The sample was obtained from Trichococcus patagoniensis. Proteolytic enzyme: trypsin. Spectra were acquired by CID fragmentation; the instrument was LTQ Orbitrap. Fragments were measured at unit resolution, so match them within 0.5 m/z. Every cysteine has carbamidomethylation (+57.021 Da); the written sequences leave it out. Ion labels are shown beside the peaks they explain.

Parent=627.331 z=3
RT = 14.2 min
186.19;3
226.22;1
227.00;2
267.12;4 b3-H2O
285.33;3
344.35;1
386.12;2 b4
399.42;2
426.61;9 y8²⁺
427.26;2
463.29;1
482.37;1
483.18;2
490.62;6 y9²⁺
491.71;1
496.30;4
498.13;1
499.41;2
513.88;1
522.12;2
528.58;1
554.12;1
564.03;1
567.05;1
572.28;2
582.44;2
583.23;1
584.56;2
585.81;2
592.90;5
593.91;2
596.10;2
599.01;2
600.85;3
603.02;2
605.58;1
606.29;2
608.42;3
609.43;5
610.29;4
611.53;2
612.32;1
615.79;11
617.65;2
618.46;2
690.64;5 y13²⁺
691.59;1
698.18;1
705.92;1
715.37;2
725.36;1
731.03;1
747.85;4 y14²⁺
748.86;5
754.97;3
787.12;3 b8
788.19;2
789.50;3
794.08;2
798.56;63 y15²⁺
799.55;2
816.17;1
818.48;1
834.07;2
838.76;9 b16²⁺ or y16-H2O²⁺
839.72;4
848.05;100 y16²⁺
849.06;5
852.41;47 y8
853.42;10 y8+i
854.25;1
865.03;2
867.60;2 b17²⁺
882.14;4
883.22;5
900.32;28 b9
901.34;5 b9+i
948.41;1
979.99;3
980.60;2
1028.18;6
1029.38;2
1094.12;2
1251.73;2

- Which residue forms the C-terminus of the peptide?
  K, that is, lysine.

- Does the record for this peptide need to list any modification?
  No, there is none to report.

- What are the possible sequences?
  GKVTNESAIKPEYTGTGK (99%)

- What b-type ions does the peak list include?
  b4, b8, b9 and b17.

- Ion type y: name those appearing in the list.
  y8, y9, y13, y14, y15 and y16.

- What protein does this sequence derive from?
  Uncharacterized protein (AIM24 family) (C8U37_11827, A0A2T5IEH8), residues 96 to 113.